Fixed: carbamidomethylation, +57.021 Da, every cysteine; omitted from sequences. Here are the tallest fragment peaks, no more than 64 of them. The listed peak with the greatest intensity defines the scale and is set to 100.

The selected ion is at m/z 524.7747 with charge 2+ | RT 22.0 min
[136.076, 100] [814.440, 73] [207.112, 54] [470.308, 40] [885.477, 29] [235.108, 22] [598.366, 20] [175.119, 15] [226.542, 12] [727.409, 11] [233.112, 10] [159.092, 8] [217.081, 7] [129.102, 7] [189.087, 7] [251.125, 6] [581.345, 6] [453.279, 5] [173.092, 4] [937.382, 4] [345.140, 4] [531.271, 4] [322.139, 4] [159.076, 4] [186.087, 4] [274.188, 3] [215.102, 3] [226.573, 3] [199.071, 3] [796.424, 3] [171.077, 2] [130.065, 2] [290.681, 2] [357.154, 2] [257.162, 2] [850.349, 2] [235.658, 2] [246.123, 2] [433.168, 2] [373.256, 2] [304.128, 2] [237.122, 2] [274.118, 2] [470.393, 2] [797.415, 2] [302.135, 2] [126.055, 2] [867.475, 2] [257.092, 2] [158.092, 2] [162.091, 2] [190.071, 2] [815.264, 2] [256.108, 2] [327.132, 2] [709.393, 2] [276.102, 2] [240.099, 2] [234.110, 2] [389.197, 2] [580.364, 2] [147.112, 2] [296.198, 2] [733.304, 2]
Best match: YASEQPVVR
Confidence: 0.99
Mods: none
Molecular formula: C46H73N13O15
Precursor error: -0.1 ppm
Backbone bonds with an ion: 8 of 8
Species: Fervidobacterium changbaicum
Neutral mass: 1047.535 Da
Annotation: 136.076 (imm Y) | 158.092 (y(1)-NH3) | 159.076 (internal-AS) | 175.119 (y(1)) | 189.087 (internal-SE-CO) | 199.071 (internal-SE-H2O) | 207.112 (a(2)) | 217.081 (internal-SE) | 235.108 (b(2)) | 235.658 (y(4) 2+) | 257.162 (y(2)-NH3) | 274.188 (y(2)) | 296.198 (internal-PVV) | 304.128 (b(3)-H2O) | 322.139 (b(3)) | 327.132 (internal-SEQ-H2O) | 345.140 (internal-SEQ) | 373.256 (y(3)) | 433.168 (b(4)-H2O) | 453.279 (y(4)-NH3) | 470.308 (y(4)) | 581.345 (y(5)-NH3) | 598.366 (y(5)) | 709.393 (y(6)-H2O) | 727.409 (y(6)) | 796.424 (y(7)-H2O) | 797.415 (y(7)-NH3) | 814.440 (y(7)) | 867.475 (y(8)-H2O) | 885.477 (y(8))

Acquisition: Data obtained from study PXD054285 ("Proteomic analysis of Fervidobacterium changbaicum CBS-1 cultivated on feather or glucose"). The material is from Fervidobacterium changbaicum. Comparative shotgun proteomics of the thermophilic bacterium Fervidobacterium changbaicum CBS-1 grown anaerobically on chicken feather or glucose as sole carbon source. Cellular proteome and exoproteome were analysed to find enzymes involved in feather keratin degradation. Conditions of this sample: strain: CBS-1; genome: CP026721. The peptides come from proteins digested with trypsin. MS/MS acquired on Orbitrap Exploris 480.